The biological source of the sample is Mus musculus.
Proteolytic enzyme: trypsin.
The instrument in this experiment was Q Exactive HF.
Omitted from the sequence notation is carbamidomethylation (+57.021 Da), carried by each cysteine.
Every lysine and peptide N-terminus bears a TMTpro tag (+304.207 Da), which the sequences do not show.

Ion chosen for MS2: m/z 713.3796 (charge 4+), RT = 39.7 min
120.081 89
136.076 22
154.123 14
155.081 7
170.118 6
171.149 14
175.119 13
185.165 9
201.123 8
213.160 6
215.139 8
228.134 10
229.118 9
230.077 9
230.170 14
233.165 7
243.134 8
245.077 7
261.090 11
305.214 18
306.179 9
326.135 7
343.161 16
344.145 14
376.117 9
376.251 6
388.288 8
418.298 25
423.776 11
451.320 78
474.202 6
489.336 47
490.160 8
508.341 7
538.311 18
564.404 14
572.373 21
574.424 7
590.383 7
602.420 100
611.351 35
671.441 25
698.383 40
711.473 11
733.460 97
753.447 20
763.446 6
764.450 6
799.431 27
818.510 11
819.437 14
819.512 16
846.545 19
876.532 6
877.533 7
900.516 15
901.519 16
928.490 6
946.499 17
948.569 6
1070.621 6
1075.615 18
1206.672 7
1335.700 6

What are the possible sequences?
  LALMLNDMELVEDIFTSCK (prob. 0.99)

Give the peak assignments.
120.081 immonium F
185.165 internal-LV-28
201.123 internal-VE-28
213.160 internal-LV
215.139 internal-EL-28
228.134 internal-LN
229.118 internal-VE
230.077 internal-ND
243.134 internal-EL
245.077 internal-ED
261.090 internal-ME
305.214 tag ion
306.179 y2(2+)
326.135 internal-VED-18
343.161 internal-LND
344.145 internal-VED
376.117 internal-DME
418.298 b1
451.320 y1
474.202 internal-MLND
489.336 b2
490.160 internal-NDME
574.424 a3
602.420 b3
611.351 y2
698.383 y3
733.460 b4
799.431 y4
846.545 b5
928.490 y5-18
946.499 y5
1075.615 b7
1335.700 b9
Probable co-eluting peptide: GPLVFLEQALIQYALR [z=3] - y1 175.119, b3 572.373, b4 671.441, y6 763.446, b5 818.510, y7 876.532